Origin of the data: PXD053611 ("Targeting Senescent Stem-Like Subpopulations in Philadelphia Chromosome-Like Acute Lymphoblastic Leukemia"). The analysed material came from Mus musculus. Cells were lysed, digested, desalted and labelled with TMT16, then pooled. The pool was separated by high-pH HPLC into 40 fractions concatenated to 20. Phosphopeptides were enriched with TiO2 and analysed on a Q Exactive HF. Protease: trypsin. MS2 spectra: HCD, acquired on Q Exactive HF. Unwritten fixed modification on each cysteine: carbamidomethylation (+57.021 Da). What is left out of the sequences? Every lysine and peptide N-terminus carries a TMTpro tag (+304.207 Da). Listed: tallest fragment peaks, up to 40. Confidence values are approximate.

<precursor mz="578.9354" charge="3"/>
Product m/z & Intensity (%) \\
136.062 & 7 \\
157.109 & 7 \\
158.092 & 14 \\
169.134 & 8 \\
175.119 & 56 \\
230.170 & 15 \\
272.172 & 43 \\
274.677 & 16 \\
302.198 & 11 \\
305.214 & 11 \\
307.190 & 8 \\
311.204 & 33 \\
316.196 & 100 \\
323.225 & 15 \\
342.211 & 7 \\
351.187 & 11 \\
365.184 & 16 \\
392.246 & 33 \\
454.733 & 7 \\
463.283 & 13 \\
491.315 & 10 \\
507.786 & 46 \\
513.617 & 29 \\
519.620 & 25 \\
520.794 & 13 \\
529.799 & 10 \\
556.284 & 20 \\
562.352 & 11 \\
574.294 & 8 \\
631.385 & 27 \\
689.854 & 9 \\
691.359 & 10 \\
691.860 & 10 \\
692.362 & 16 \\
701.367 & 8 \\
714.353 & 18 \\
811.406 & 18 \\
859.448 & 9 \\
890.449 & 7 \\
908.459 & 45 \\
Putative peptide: SRT(ph)PPSAPSQS(ph)R
Confidence in the match: 0.35
Other contenders: SRT(ph)PPS(ph)APSQSR 0.35; SRT(ph)PPSAPS(ph)QSR 0.30
Observed mass: 1733.784 Da
Peak annotations, assuming the first: b3-98^2+ 316.196 | y1 175.119 | y9-98 908.459 | b1 392.246 | b3-98 631.385 | y5-98 556.284 | y7-98 714.353 | y8-98 811.406 | b2^2+ 274.677 | b3^2+ 365.184 | y1-17 158.092 | cleaved tag 305.214 | a3 701.367 | y1-18 157.109 | y9-98^2+ 454.733